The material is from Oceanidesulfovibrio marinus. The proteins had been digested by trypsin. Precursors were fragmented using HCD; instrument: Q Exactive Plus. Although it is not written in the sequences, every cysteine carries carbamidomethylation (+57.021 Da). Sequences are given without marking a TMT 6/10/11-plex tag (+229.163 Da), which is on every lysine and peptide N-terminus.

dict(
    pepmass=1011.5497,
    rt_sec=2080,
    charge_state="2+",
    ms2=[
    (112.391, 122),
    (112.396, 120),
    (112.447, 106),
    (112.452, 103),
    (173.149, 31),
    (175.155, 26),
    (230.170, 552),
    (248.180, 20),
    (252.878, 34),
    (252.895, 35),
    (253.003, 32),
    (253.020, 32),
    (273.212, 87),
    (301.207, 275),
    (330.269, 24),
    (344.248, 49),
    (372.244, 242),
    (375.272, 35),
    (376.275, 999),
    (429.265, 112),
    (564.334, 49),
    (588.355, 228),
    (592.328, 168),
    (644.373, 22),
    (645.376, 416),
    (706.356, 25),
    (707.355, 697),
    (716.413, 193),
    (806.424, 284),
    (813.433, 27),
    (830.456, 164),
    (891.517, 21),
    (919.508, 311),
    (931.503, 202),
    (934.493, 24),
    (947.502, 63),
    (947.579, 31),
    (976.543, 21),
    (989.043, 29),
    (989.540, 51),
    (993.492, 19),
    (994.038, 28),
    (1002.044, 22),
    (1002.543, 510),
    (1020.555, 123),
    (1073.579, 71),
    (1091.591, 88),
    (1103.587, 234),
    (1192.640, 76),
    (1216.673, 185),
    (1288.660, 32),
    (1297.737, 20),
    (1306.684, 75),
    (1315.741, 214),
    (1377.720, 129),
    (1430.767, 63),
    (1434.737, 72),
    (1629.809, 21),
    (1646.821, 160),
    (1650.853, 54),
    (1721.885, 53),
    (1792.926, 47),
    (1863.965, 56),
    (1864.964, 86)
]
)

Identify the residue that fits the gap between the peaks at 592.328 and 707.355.
Difference 115.027, in line with aspartate (D) (residue mass 115.027).

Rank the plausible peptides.
AAGYDVLTATNAGPDK (0.99)

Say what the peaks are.
cleaved tag	230.170
a1	273.212
b1	301.207
a2	344.248
b2	372.244
y1	376.275
b3	429.265
a4	564.334
y3	588.355
b4	592.328
y4	645.376
b5	707.355
y5	716.413
b6	806.424
y6-17	813.433
y6	830.456
a7	891.517
b7	919.508
y7	931.503
y8	1002.543
b8	1020.555
b9-18	1073.579
b9	1091.591
y9	1103.587
b10	1192.640
y10	1216.673
b11-18	1288.660
y11-18	1297.737
b11	1306.684
y11	1315.741
b12	1377.720
y12	1430.767
b13	1434.737
b15	1646.821
y14	1650.853
y15	1721.885

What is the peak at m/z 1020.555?
At m/z 1020.555: b8, corresponding to the first 8 residues (AAGYDVLT), charge 1+.

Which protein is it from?
Pyridine nucleotide-disulfide oxidoreductase (E8L03_03750, A0ABX6NCM5), residues 361 to 376 (not unique: other genes encoding it, 1).